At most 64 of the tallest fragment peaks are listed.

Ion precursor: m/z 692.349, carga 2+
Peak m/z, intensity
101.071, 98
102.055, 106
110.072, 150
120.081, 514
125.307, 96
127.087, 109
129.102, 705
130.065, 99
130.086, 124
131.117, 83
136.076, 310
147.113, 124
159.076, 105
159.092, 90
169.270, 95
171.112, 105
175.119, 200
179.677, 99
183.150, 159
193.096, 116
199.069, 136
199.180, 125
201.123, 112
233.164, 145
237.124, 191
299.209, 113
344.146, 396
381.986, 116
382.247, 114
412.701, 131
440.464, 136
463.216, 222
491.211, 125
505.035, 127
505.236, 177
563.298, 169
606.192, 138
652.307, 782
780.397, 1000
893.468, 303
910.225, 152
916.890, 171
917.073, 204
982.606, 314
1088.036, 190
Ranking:
- IDDFIKFD[Carbamidomethyl]TGR - 0.70
Ions assigned: {"F immonium": 120.081, "y1": 175.119, "a2": 201.123, "b3": 344.146, "a4": 463.216, "b4": 491.211, "y4": 505.236, "y5": 652.307, "y6": 780.397, "y7": 893.468}

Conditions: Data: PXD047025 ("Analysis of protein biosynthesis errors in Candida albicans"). Taxon: Candida albicans. Recorded for this sample: strain: T0; genotype: wild type; material: cells; medium: YPD; time: exponential phase (OD 1.0-1.5). Enzymatic digestion was performed using trypsin. The peptides were measured on Q Exactive.